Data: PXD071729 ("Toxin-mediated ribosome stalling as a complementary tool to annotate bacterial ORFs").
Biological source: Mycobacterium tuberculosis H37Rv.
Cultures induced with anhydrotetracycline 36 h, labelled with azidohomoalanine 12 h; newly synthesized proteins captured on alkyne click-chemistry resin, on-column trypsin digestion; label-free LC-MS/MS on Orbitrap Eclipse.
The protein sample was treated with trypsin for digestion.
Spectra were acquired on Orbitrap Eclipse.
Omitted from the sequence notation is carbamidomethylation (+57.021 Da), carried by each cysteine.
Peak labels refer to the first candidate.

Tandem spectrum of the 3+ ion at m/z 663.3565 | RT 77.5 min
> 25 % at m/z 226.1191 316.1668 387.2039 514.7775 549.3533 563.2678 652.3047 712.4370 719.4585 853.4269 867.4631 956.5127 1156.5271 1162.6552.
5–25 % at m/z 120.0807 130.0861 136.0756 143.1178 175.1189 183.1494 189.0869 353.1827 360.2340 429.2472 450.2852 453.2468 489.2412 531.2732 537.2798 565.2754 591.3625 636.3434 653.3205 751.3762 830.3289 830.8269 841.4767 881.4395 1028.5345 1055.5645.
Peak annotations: 450.2852 = y3 +FRK | 549.3533 = y4 +V | 719.4585 = y6 +GI | 360.2340 = y6 2+ | 1162.6552 = y11 | 1156.5271 = b12 | 130.0861 = y1-NH3 | 453.2468 = int. HTLT | 120.0807 = F immonium
Best hit: TTSNAHTLTGDGIGIVFRK, probable
Elemental formula: C86H142N26O28; Share of listed intensity explained: 27%; Source protein: Succinate dehydrogenase flavoprotein subunit (sdhA, O53370); Protein positions: 212-230; Measured neutral mass: 1987.048 Da